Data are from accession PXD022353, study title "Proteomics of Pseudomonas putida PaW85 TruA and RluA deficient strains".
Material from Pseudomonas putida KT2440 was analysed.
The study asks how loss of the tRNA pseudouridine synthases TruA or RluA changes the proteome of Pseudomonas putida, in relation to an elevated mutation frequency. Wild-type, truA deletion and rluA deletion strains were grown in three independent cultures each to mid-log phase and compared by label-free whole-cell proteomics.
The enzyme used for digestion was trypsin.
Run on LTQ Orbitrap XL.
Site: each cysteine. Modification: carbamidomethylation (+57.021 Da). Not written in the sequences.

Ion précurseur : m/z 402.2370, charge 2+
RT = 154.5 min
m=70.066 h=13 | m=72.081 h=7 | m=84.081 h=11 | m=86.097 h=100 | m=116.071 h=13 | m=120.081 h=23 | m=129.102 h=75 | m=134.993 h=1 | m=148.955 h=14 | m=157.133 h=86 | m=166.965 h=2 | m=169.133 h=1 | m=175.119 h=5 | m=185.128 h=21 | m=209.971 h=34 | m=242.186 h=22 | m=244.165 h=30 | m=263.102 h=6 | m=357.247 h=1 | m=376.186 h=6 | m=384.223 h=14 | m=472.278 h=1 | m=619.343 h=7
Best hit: ALFDLKP
Probability correct: 0.50
Runners-up: ALFDIKP (0.50)
Interpreted peaks (first sequence):
m=70.066 h=13 = immonium P | m=72.081 h=7 = unassigned | m=84.081 h=11 = immonium K-17 | m=86.097 h=100 = immonium L/I | m=116.071 h=13 = y1 | m=120.081 h=23 = immonium F | m=129.102 h=75 = unassigned | m=134.993 h=1 = unassigned | m=148.955 h=14 = unassigned | m=157.133 h=86 = a2 | m=166.965 h=2 = unassigned | m=169.133 h=1 = unassigned | m=175.119 h=5 = unassigned | m=185.128 h=21 = b2 | m=209.971 h=34 = unassigned | m=242.186 h=22 = int(LK) | m=244.165 h=30 = y2 | m=263.102 h=6 = int(FD) | m=357.247 h=1 = y3 | m=376.186 h=6 = int(LFD) | m=384.223 h=14 = unassigned | m=472.278 h=1 = y4 | m=619.343 h=7 = y5